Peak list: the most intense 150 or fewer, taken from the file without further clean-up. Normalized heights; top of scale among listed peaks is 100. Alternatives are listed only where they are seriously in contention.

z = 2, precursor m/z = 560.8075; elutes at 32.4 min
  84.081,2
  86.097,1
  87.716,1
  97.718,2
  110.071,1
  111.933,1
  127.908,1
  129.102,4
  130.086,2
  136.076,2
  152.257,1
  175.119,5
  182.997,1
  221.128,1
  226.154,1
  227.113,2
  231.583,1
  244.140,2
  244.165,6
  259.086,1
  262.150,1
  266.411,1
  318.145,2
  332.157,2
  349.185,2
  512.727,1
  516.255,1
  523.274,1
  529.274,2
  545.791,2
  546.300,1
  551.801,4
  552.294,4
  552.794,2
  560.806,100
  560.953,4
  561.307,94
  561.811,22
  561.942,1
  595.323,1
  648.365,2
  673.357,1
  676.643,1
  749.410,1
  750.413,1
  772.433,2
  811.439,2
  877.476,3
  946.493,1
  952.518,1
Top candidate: SRQTSLVSSR
Match confidence: 99%
Mods: none
Molecular formula: C44H81N17O17
Theoretical neutral mass: 1119.5996 Da
Error: +0.7 ppm
Intensity explained: 83%
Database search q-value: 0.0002
Assignments:
  86.097 imm L/I
  175.119 y1
  227.113 b2-NH3
  244.140 b2
  262.150 y2
  332.157 y3-NH3
  349.185 y3
  551.801 prec-H2O++
  552.294 prec-NH3++
  552.794 prec-NH3++ iso1
  560.806 prec++
  561.307 prec++ iso1
  561.811 prec++ iso2
  648.365 y6
  673.357 b6
  749.410 y7
  772.433 b7
  877.476 y8
  946.493 b9

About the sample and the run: Organisms in this study: Homo sapiens and Mus musculus. The digesting enzyme was trypsin. The experiment used Q Exactive as its mass spectrometer.